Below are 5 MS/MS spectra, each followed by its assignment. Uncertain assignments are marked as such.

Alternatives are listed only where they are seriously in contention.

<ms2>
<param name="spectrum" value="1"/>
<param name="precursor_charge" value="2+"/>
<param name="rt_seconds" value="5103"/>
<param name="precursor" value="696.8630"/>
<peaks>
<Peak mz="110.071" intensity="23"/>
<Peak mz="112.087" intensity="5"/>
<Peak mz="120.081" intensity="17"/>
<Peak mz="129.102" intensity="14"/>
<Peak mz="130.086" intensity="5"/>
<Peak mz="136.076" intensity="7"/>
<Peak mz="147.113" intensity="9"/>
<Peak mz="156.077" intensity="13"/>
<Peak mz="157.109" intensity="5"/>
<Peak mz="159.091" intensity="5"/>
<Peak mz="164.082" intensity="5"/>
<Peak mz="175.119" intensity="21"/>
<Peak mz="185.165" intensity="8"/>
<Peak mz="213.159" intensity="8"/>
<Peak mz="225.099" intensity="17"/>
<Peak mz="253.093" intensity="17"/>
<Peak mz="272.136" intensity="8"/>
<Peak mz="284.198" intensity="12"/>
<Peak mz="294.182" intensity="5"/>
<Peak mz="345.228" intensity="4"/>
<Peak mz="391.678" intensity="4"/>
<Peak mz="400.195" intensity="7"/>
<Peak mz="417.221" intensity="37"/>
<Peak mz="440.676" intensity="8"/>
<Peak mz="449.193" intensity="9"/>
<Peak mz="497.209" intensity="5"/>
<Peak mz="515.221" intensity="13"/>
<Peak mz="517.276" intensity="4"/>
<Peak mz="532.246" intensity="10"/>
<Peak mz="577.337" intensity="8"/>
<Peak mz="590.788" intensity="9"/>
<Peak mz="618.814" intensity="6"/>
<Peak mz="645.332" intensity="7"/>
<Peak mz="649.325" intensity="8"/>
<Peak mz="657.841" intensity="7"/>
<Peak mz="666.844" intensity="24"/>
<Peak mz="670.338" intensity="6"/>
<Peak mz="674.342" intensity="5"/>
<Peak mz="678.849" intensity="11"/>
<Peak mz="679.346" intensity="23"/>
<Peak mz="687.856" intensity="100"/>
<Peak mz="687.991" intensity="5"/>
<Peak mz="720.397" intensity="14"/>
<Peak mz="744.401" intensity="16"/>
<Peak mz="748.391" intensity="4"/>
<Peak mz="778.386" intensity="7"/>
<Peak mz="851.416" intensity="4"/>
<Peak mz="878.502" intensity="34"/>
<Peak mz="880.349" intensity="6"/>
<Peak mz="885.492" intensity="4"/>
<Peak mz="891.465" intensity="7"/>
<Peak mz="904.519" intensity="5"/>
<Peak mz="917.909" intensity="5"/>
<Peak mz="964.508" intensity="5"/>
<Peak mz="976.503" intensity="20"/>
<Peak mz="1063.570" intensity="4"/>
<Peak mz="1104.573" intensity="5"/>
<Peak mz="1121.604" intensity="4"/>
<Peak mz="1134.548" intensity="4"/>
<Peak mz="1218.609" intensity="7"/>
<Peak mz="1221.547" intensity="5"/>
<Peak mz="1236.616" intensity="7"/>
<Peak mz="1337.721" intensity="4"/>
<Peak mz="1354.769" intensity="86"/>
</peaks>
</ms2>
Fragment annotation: 175.12 y1 +R, 417.22 y3 +QN, 532.25 y4 +D, 645.33 y5 +I, 744.40 y6 +V, 449.19 y7++ +D[Cation:Ca], 590.79 y10++ +AIV, 213.16 b2 +LV, 284.20 b3 +A, 649.33 b6 +IVD[Cation:Ca], 748.39 b7 +V, 976.50 b9 +ID, 1104.57 b10 +Q, 1218.61 b11 +N, 157.11 y1-H2O, 272.14 y2-NH3, 400.20 y3-NH3, 515.22 y4-NH3, 880.35 y7-NH3, 440.68 y7-NH3++, 185.17 a2, 720.40 a7, 687.86 prec-H2O++, 112.09 imm(R-NH3)
Likeliest peptide: LVAIVDVIDQNR with a calcium ion in place of two protons (+37.947 Da); the site is not settled
Confidence in the match: 0.90
Runners-up: -
Source protein: Large ribosomal subunit protein eL14 (RPL14, P50914)

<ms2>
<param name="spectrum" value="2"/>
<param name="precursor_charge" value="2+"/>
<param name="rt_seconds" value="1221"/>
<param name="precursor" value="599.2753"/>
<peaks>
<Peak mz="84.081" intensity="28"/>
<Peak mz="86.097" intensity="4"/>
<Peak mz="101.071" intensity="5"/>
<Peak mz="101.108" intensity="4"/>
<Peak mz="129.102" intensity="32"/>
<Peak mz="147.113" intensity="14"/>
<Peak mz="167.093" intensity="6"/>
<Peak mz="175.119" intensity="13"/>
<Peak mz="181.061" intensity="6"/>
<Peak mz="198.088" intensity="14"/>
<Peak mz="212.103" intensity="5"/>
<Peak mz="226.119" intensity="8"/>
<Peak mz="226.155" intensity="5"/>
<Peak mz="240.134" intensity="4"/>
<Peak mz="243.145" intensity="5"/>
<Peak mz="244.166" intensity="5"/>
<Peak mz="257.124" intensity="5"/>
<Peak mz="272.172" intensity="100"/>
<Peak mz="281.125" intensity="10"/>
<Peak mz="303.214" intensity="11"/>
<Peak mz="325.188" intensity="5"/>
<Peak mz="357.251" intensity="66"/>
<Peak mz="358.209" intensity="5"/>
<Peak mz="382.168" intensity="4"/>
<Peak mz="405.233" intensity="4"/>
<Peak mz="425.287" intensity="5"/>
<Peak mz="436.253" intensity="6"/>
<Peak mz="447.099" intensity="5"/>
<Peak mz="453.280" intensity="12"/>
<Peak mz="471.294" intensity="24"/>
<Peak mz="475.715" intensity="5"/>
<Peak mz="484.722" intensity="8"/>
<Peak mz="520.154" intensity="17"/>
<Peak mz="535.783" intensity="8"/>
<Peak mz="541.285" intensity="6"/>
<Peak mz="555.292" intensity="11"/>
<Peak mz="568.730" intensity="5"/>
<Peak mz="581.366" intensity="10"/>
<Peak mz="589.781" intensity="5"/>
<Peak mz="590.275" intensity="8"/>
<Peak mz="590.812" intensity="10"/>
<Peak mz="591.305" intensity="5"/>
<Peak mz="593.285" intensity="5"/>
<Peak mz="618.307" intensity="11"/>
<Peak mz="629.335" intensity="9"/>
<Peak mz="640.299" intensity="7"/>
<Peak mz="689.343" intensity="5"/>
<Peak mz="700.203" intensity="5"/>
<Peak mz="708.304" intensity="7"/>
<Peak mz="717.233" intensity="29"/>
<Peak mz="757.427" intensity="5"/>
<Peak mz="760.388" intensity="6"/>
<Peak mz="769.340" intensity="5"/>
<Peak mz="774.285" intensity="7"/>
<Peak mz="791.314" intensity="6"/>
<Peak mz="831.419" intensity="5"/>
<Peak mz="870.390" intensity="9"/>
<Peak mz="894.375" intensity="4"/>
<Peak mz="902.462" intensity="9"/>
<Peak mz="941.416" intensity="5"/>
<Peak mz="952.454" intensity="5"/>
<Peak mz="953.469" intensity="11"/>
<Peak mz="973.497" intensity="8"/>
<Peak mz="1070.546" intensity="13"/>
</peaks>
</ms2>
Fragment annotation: 175.12 y1 +R, 272.17 y2 +P, 640.30 y5 +GHC[Propionamide], 769.34 y6 +E, 870.39 y7 +T, 257.12 b3 +AGQ, 101.07 a2, 590.28 prec-H2O++
Likeliest peptide: AGQATEGHC[Propionamide]PR
Confidence in the match: 0.70
Runners-up: -

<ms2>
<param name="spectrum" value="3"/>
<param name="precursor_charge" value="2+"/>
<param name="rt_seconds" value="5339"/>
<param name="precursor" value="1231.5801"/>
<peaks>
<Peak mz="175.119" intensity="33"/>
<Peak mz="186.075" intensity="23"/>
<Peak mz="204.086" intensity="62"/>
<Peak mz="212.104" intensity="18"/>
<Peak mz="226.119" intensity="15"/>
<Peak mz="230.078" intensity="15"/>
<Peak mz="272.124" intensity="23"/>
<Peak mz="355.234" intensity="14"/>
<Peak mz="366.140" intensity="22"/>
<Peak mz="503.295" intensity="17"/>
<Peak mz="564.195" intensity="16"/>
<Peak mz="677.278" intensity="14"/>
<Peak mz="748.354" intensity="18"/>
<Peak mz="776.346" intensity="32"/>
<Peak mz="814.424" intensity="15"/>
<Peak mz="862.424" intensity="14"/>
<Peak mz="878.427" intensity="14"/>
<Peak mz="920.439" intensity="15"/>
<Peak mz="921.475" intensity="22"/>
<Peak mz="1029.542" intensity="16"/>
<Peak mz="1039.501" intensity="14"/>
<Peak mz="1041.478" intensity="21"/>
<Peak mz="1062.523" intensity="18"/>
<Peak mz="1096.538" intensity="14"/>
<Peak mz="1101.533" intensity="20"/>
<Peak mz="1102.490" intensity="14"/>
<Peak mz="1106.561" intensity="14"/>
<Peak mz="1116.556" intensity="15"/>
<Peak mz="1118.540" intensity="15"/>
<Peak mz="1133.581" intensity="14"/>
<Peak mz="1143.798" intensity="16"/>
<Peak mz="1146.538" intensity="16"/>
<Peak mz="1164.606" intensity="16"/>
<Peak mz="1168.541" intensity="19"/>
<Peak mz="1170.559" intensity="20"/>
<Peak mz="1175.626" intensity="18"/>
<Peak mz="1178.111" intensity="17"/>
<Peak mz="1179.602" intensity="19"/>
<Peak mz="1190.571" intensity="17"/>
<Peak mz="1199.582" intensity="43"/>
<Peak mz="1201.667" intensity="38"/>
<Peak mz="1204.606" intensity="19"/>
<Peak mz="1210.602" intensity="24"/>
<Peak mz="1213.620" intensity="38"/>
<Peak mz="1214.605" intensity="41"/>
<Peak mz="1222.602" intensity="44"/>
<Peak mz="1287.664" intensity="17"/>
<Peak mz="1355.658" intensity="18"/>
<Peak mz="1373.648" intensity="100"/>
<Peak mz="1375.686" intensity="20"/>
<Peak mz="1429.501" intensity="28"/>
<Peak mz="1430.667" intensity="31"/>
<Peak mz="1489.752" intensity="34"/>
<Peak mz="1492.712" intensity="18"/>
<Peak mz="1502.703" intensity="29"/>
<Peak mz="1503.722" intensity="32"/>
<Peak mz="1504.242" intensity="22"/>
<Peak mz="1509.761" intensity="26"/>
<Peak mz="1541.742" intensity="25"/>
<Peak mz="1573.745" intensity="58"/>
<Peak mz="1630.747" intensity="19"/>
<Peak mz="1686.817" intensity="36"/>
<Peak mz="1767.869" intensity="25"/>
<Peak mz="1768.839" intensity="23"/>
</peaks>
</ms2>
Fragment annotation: 503.30 y4, 1373.65 y12, 1502.70 y13 +E, 1573.75 y14 +A, 1686.82 y15 +I, 1146.54 y20++, 677.28 b5, 776.35 b6 +V, 748.35 y6-NH3, 1355.66 y12-H2O, 1767.87 y16-H2O, 1768.84 y16-NH3, 1168.54 b10-H2O
Likeliest peptide: [Carbamidomethyl]-IDFEDVIAEPEGTHSFDGIWK
Confidence in the match: 0.15
Runners-up: IDFE[Carbamidomethyl]DVIAEPEGTHSFDGIWK [0.10]; ID[Carbamidomethyl]FEDVIAEPEGTHSFDGIWK [0.05]; IDFED[Carbamidomethyl]VIAEPEGTHSFDGIWK [0.05]

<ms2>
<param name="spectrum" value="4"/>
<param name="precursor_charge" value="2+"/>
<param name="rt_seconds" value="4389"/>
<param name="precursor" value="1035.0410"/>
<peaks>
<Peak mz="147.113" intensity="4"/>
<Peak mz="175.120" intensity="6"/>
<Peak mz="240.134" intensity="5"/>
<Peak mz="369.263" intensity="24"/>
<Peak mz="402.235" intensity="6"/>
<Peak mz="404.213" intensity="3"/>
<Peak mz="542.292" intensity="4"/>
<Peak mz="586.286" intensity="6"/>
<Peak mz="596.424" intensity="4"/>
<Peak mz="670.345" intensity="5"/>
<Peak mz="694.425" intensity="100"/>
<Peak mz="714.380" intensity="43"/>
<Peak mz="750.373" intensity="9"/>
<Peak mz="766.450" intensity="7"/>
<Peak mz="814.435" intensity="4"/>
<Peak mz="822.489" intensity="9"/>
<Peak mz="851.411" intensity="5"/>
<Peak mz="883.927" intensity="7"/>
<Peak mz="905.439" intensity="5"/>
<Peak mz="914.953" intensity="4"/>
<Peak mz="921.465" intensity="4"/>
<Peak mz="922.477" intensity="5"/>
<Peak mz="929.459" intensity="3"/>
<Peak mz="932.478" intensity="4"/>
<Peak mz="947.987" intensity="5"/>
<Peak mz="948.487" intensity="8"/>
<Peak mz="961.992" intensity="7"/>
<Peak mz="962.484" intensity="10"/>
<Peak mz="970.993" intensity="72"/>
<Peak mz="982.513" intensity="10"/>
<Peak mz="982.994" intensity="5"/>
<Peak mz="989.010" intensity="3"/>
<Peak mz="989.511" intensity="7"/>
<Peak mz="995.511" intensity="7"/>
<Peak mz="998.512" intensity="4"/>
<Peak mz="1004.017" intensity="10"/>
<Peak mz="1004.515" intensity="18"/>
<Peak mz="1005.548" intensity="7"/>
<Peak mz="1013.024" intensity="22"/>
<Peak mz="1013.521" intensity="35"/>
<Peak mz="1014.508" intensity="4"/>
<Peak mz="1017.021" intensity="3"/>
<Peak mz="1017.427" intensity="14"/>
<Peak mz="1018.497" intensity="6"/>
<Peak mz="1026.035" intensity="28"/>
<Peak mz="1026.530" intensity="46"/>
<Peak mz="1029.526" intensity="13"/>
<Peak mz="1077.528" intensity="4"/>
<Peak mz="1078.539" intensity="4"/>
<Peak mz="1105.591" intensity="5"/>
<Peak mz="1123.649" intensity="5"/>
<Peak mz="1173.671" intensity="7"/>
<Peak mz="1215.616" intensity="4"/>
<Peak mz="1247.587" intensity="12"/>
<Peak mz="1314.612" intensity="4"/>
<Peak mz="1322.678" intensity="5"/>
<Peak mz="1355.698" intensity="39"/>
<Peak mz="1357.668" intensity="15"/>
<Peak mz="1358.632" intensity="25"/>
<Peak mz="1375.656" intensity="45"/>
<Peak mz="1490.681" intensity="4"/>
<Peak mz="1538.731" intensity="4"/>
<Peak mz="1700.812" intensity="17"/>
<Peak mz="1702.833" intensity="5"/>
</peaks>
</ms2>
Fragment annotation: no ion series assigned
Likeliest peptide: no peptide assigned

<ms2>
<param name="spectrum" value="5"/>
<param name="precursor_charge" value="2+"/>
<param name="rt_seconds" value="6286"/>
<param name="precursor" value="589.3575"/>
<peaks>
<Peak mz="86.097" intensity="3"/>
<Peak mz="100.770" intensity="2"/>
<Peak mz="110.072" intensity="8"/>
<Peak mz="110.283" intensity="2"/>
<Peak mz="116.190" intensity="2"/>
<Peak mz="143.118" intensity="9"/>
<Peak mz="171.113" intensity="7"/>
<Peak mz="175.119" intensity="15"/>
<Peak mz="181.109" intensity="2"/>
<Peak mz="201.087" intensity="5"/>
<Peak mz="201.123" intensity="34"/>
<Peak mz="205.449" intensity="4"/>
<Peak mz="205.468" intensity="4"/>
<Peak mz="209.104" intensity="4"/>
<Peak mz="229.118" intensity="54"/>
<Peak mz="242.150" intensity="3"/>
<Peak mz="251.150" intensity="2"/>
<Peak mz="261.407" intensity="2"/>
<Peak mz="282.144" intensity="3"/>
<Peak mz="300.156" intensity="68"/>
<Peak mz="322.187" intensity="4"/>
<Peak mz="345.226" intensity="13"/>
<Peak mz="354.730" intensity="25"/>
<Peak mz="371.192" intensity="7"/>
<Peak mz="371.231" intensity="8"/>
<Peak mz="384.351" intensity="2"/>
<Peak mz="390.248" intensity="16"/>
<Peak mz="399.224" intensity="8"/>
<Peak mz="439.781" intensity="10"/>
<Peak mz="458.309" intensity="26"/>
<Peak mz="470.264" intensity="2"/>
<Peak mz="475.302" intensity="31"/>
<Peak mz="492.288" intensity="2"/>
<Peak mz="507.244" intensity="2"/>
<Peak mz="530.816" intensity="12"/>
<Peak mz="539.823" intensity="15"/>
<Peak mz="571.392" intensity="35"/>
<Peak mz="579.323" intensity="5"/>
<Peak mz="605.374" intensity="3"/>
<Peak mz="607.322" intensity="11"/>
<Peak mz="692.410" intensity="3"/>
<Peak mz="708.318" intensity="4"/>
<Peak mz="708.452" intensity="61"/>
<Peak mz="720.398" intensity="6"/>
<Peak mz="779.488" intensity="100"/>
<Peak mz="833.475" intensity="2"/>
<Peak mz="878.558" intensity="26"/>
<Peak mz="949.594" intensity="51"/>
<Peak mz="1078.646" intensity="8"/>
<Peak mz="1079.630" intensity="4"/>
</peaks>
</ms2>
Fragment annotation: 175.12 y1 +R, 345.23 y3 +GI, 458.31 y4 +L, 571.39 y5 +I, 708.45 y6 +H, 354.73 y6++, 779.49 y7 +A, 390.25 y7++, 878.56 y8 +V, 439.78 y8++, 949.59 y9 +A, 475.30 y9++, 1078.65 y10 +E, 539.82 y10++, 229.12 b2 +VE, 300.16 b3 +A, 399.22 b4 +V, 470.26 b5 +A, 607.32 b6 +H, 720.40 b7 +I, 530.82 y10-H2O++, 282.14 b3-H2O, 201.12 a2, 371.23 a4, 579.32 a6, 692.41 a7, 143.12 int AV-CO, 171.11 int AV, 181.11 int AH-CO, 201.09 int EA, 209.10 int AH, 242.15 int AVA, 251.15 int HI, 322.19 int AHI, 371.19 int EAVA, 86.10 imm(L/I), 110.07 imm(H)
Likeliest peptide: VEAVAHILGIR
Confidence in the match: 0.99
Runners-up: -
Theoretical neutral mass: 1176.6979 Da
Source protein: Fatty acid synthase (FASN, P49327)

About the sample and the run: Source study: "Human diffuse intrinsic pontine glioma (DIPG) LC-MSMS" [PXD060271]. Source organism: Homo sapiens. Proteolytic enzyme: trypsin. Instrument and fragmentation method: Q Exactive HF, HCD.